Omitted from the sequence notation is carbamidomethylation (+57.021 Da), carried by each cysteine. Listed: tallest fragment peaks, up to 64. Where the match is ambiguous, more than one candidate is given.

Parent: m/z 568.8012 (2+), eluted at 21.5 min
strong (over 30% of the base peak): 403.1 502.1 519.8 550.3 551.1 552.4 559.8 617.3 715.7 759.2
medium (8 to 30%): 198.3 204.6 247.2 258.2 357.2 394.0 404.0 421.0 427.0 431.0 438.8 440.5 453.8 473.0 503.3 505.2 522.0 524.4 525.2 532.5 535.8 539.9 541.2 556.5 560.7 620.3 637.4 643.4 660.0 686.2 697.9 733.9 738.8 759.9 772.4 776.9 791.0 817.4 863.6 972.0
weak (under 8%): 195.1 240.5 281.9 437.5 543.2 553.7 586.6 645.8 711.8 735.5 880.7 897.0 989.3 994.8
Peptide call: FGDTVTIGAQK
Est. probability: 0.99
PTMs: none
Molecular formula: C50H81N13O17
Mass error: +0.4 ppm
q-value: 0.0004
Organism: Trichococcus patagoniensis
Neutral mass: 1135.588 Da
Order not fixed by the main ion series: G2-D3, T6-I7, G8-K11
Interpreted peaks:
  617.3 y(6)
  559.8 precursor-H2O++
  519.8 b(5)
  403.1 y(4)
  502.1 b(5)-H2O
  817.4 y(8)
  503.3 b(5)-H2O iso1
  421.0 b(4)
  404.0 y(4) iso1
  989.3 y(10)

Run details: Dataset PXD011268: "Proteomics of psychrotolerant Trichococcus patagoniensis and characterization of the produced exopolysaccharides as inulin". Species of origin: Trichococcus patagoniensis. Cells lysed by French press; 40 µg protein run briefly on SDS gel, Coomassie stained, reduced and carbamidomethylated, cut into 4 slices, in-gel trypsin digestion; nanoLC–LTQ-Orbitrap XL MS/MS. Sample conditions: strain: DSM 18806T; material: cells; treatment: growth at 30 °C; extract: French press lysate, in-gel tryptic digest; fraction: gel slice a. Enzyme: trypsin. These are CID spectra. Low-resolution MS/MS; allow 0.5 m/z on fragment masses.